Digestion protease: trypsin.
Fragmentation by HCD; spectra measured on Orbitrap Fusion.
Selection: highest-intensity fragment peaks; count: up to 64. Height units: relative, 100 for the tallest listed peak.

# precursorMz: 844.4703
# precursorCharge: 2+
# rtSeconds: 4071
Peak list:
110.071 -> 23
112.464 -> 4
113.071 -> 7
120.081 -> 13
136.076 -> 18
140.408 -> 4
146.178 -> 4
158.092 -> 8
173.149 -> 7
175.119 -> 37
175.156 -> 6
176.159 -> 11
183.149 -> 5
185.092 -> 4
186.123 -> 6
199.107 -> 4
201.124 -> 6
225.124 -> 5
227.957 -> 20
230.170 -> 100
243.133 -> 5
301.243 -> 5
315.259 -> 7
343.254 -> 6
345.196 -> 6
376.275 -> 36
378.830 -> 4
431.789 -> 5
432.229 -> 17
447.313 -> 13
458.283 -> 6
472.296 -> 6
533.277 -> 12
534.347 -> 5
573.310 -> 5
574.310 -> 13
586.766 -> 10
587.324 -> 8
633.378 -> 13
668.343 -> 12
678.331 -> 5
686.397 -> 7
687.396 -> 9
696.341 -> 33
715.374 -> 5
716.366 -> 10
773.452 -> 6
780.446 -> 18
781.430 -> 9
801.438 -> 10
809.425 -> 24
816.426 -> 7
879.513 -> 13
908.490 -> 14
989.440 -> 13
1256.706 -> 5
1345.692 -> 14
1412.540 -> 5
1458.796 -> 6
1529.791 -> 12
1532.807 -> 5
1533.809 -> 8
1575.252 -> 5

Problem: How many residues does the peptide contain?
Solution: Residue count: 11.

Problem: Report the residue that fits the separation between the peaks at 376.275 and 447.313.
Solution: The spacing of 71.038 matches alanine (A), whose residue mass is 71.037.

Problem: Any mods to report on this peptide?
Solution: Yes, as follows: a TMT 6/10/11-plex tag on the N-terminus and a TMT 6/10/11-plex tag on K11.

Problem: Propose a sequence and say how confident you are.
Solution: (tmt)-SDTYIVFGEAK(tmt)
Confidence: 99%
Other candidates: none close

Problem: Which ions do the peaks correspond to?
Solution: 230.17 is whole tag, 376.28 is y(1), 696.34 is b(4), 809.43 is b(5), 136.08 is immonium Y, 780.45 is y(5), 432.23 is b(2), 908.49 is b(6), 447.31 is y(2), 633.38 is y(4), 879.51 is y(6), 120.08 is immonium F, 533.28 is b(3), 668.34 is a(4), 781.43 is a(5), 1256.71 is y(9), 678.33 is b(4)-H2O